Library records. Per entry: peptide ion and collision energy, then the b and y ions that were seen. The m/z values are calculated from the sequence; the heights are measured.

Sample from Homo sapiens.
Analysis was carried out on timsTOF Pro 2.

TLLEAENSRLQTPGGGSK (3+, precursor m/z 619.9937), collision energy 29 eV
[215.139,7] b2, [234.145,5] y2, [251.635,22] y6++,
[291.166,13] y3, [348.188,13] y4, [457.266,27] b4,
[500.780,14] y10++, [502.262,14] y6, [528.303,15] b5,
[544.296,14] y11++, [601.318,18] y12++, [603.310,19] y7,
[628.336,7] b11++, [657.345,10] b6, [665.839,33] y13++,
[678.859,10] b12++, [701.358,54] y14++, [731.368,6] y8,
[765.879,44] y15++, [822.421,100] y16++, [844.452,13] y9,
[858.420,10] b8, [878.963,21] y17++, [1014.521,10] b9

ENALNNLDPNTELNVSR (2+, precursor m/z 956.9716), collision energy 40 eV
[244.093,51] b2, [315.130,25] b3, [428.214,46] b4,
[475.262,60] y4, [542.257,30] b5, [588.346,40] y5,
[656.300,60] b6, [717.389,77] y6, [769.384,55] b7,
[818.437,11] y7, [884.411,100] b8, [932.480,35] y8,
[1029.532,44] y9, [1144.559,61] y10, [1257.643,50] y11,
[1371.686,28] y12, [1485.729,8] y13

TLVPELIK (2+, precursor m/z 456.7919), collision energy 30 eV
[215.139,25] b2, [260.197,25] y2, [373.281,23] y3,
[411.260,10] b4, [502.324,20] y4, [599.376,100] y5,
[698.445,98] y6, [811.529,18] y7

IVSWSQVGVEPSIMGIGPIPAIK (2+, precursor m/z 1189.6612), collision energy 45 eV
[428.287,64] y4, [486.271,15] b4, [573.303,58] b5,
[638.424,62] y6, [695.445,50] y7, [701.362,17] b6,
[800.430,81] b7, [808.529,40] y8, [857.452,52] b8,
[865.551,85] y9, [956.520,100] b9, [996.591,59] y10,
[1085.563,98] b10, [1109.675,45] y11, [1182.615,56] b11,
[1196.707,27] y12, [1293.760,28] y13, [1382.731,51] b13,
[1422.802,30] y14, [1513.772,64] b14, [1521.871,64] y15,
[1578.892,26] y16, [1677.961,11] y17, [1683.877,55] b16

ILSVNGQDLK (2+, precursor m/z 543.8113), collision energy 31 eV
[227.175,2] b2, [260.197,21] y2, [314.207,11] b3,
[375.224,21] y3, [560.304,21] y5, [674.347,21] y6,
[773.415,13] y7, [827.426,7] b8, [860.447,100] y8,
[940.510,12] b9, [973.531,16] y9

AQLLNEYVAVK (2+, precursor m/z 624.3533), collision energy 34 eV
[313.187,58] b3, [317.218,22] y3, [426.271,52] b4,
[579.350,49] y5, [708.393,32] y6, [822.436,60] y7,
[935.520,100] y8, [1048.604,59] y9

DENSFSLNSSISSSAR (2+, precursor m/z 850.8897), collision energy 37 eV
[246.156,31] y2, [333.188,22] y3, [359.120,52] b3,
[420.220,32] y4, [446.152,32] b4, [507.252,60] y5,
[593.220,44] b5, [620.336,38] y6, [680.252,18] b6,
[707.368,66] y7, [793.336,23] b7, [794.400,44] y8,
[907.379,39] b8, [908.443,58] y9, [994.411,38] b9,
[1021.527,40] y10, [1081.443,36] b10, [1108.559,100] y11,
[1194.527,16] b11, [1255.628,20] y12, [1342.660,18] y13

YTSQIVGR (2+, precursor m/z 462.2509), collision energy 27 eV
[232.140,1] y2, [265.118,6] b2, [331.209,11] y3,
[444.293,17] y4, [480.209,6] b4, [572.352,16] y5,
[593.293,4] b5, [659.383,100] y6, [692.361,2] b6,
[749.383,3] b7, [760.431,29] y7

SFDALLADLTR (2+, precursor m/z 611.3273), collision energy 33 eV
[235.108,7] b2, [276.167,4] y2, [350.135,34] b3,
[389.251,9] y3, [421.172,21] b4, [504.278,20] y4,
[534.256,13] b5, [575.315,67] y5, [647.340,3] b6,
[688.399,100] y6, [718.377,2] b7, [801.483,55] y7,
[833.404,3] b8, [872.520,33] y8, [946.488,1] b9,
[987.547,59] y9, [1134.615,2] y10

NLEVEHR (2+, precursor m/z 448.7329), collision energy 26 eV
[228.134,16] b2, [312.178,31] y2, [357.177,22] b3,
[441.220,17] y3, [456.245,8] b4, [540.289,91] y4,
[669.331,100] y5, [722.347,9] b6, [782.416,10] y6

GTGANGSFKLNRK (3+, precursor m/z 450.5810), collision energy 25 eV
[403.256,7] y6++, [417.257,6] y3, [458.199,15] b6,
[475.283,15] y8++, [530.341,14] y4, [532.304,13] y9++,
[567.823,12] y10++, [596.333,100] y11++, [646.857,8] y12++,
[658.436,7] y5, [805.504,1] y6, [892.536,5] y7,
[949.558,3] y8

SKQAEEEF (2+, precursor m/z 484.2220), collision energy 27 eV
[216.134,40] b2, [295.129,55] y2, [344.193,38] b3,
[415.230,40] b4, [424.171,29] y3, [544.273,100] b5,
[553.214,52] y4, [624.251,33] y5, [673.315,69] b6,
[752.310,30] y6, [802.358,96] b7, [880.405,35] y7